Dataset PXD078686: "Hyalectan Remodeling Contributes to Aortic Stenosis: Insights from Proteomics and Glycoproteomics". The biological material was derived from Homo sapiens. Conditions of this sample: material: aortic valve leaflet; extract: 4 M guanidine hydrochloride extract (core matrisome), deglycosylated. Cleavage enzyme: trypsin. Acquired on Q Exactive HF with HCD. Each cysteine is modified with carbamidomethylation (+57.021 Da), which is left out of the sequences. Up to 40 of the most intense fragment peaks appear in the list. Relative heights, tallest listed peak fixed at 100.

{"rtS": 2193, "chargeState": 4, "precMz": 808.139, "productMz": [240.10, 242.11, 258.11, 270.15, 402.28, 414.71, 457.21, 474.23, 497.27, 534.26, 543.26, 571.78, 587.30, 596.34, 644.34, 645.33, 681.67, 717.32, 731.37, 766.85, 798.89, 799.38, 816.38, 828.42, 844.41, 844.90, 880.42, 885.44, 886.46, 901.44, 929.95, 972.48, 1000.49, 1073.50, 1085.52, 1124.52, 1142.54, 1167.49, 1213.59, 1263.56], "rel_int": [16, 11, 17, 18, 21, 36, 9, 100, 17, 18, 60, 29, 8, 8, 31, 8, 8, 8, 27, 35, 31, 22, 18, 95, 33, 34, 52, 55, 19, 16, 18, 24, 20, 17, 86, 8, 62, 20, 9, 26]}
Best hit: GPSGPP[+15.9949]GPDGNKGEP[+15.9949]GVVGAVGTAGP[+15.9949]SGPSGLP[+15.9949]GER
Est. probability: 0.30
Precursor neutral mass: 3228.527 Da
Ion assignments: 474.23 [y4] | 828.42 [y8] | 1085.52 [y11] | 1142.54 [y12] | 543.26 [y11(2+)] | 885.44 [y9] | 880.42 [b20(2+)] | 414.71 [y8(2+)] | 766.85 [b17(2+)] | 844.90 [b19(2+)] | 644.34 [y6] | 571.78 [y12(2+)] | 731.37 [y7] | 1263.56 [b14] | 972.48 [y10] | 270.15 [int P[+15.9949]GV] | 929.95 [b21(2+)] | 816.38 [b18(2+)] | 534.26 [y11-H2O(2+)] | 497.27 [int P[+15.9949]GVVGA] | 258.11 [int GP[+15.9949]S] | 240.10 [int GP[+15.9949]S-H2O] | 242.11 [b3] | 457.21 [y4-NH3] | 1213.59 [y13] | 717.32 [b16(2+)] | 1124.52 [y12-H2O]